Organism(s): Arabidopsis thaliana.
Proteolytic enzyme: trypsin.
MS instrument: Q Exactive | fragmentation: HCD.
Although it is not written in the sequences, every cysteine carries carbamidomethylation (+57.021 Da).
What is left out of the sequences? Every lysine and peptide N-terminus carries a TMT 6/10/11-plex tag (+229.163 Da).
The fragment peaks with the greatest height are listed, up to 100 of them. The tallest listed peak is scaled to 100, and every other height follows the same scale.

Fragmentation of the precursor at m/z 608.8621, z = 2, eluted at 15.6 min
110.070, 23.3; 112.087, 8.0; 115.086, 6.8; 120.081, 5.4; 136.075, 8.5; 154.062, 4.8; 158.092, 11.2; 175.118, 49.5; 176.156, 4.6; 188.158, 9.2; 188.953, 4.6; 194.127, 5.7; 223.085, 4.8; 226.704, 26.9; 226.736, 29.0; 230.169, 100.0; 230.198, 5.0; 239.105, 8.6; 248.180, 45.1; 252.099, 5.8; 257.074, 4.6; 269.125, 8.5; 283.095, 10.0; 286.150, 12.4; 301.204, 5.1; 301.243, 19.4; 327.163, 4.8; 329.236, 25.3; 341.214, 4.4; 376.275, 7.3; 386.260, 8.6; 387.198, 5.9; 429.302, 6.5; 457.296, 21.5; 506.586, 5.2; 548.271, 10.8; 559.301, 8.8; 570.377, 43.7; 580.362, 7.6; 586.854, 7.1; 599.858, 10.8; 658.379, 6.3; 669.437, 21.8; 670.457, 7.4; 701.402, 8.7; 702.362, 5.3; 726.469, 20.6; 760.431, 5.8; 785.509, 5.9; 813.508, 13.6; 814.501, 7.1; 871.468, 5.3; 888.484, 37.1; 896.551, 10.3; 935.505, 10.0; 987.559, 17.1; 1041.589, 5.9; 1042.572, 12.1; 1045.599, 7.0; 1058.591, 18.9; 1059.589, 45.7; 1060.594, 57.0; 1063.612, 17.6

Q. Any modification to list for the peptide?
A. No, nothing to report.

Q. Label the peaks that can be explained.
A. [(112.09, "immonium R-NH3"), (158.09, "y1-NH3+"), (175.12, "y1+"), (230.17, "intact tag"), (286.15, "y2-NH3+"), (301.24, "a1+"), (329.24, "b1+"), (341.21, "internal-GALV"), (386.26, "b2+"), (387.20, "y3-NH3+"), (429.30, "a3+"), (457.30, "b3+"), (548.27, "y5+"), (570.38, "b4+"), (599.86, "precursor-H2O++"), (669.44, "b5+"), (726.47, "b6+"), (760.43, "y7+"), (785.51, "a7+"), (813.51, "b7+"), (814.50, "b7+ isotope"), (871.47, "y9-NH3+"), (888.48, "y9+"), (896.55, "b8-H2O+")]

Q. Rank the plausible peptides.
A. VGALVGSTQR
Assignment confidence: near certain, 99%